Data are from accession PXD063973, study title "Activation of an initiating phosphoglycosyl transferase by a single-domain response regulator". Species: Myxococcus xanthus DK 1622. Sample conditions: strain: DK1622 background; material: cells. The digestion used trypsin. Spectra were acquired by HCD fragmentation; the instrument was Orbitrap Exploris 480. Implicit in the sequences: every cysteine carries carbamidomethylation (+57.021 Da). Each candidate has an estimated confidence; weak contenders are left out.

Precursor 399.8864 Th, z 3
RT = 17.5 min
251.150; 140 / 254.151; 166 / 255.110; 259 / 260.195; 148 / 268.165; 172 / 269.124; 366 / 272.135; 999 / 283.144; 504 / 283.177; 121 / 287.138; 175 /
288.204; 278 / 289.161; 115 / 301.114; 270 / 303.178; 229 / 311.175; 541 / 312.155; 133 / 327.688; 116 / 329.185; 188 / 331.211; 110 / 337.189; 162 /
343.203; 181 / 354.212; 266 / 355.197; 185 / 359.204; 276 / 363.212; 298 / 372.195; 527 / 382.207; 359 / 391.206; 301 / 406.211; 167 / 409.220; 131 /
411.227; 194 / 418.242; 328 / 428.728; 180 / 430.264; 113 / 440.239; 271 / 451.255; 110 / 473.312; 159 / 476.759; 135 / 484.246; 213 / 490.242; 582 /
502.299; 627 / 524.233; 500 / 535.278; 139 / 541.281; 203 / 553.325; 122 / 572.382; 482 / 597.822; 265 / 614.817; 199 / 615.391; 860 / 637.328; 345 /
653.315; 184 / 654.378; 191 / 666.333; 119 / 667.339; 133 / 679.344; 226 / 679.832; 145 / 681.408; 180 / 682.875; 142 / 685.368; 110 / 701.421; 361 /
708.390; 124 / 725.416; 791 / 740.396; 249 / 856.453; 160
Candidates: {"VLEMATLHGAR": "firm"}
PTMs: none
Theoretical neutral mass: 1196.6336 Da
Precursor error: +3.2 ppm
Bonds covered: 7 of 10
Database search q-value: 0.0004
Organism: Myxococcus xanthus
Ion assignments: y7 at 725.416 | y7^2 at 363.212 | y4 at 440.239 | b7-H2O at 740.396 | y3 at 303.178 | y9-H2O^2 at 484.246 | y10-NH3^2 at 541.281 | y6 at 654.378 | y8^2 at 428.728 | y8 at 856.453 | b9^2 at 476.759 | y7-NH3 at 708.390 | y5 at 553.325 | y6^2 at 327.688